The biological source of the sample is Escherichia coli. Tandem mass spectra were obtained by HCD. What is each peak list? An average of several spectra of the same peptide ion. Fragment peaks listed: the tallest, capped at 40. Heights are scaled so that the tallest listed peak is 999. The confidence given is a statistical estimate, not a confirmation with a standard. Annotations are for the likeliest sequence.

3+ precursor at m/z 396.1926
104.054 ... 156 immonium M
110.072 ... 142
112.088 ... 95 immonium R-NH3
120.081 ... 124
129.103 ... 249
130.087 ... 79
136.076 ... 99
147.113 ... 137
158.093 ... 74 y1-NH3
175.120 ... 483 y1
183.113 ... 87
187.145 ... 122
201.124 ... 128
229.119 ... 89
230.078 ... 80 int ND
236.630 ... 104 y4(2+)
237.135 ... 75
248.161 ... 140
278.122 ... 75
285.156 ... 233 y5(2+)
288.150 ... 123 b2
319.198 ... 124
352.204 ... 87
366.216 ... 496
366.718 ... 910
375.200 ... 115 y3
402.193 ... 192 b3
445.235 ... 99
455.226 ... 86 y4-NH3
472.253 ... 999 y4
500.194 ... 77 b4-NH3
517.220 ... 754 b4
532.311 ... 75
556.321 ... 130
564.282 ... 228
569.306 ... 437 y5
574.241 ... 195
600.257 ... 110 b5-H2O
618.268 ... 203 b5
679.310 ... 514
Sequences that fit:
  RMNDTPPAER 99%
Calculated monoisotopic mass: 1185.5561 Da | Matched intensity: 50% | Protein's organism: Escherichia coli | Stretches of unproven order: R1-M2, A8-E9